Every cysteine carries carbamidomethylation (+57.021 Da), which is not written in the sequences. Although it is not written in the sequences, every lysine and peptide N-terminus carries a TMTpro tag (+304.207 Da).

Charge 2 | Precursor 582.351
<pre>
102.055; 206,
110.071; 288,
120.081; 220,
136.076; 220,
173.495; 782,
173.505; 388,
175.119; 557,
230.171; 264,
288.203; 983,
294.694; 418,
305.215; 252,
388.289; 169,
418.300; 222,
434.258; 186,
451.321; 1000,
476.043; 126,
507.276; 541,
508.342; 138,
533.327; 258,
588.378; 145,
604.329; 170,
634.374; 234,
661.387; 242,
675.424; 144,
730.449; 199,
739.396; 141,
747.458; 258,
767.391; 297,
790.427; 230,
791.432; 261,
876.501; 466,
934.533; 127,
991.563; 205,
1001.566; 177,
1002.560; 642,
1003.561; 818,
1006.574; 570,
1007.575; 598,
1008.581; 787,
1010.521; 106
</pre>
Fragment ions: 175.119: y1 +R, 288.203: y2 +L, 730.449: y6, 434.258: b1 +E, 533.327: b2 +V, 634.374: b3 +T, 747.458: b4 +L, 876.501: b5 +E, 102.055: imm. E, 305.215: tag ion
Candidate: EVTLELR (confident, 99%)
Chemical formula: C45[13C]7H91N11[15N]2O16
Explained intensity: 26%
Backbone bonds with an ion: 6 of 6
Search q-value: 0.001
From protein: Tyrosine-protein kinase receptor UFO (Axl, Q00993)
Position in protein: 382-388
Species: Mus musculus
Residues the ladder does not order: none

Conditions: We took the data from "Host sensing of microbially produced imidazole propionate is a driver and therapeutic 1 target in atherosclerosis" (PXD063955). The sample derives from Mus musculus. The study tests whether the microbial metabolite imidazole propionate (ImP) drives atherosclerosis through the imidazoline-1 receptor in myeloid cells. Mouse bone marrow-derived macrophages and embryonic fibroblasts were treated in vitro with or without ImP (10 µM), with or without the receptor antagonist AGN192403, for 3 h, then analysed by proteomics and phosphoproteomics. Cells lysed in 2% SDS/TCEP buffer with protease and phosphatase inhibitors, boiled, clarified; protein digested and analysed by LC-MS/MS on an Orbitrap Fusion, likely isobaric-labelled multiplexes with peptide fractions. The digesting enzyme was trypsin. Instrument = Orbitrap Fusion; fragmentation = HCD.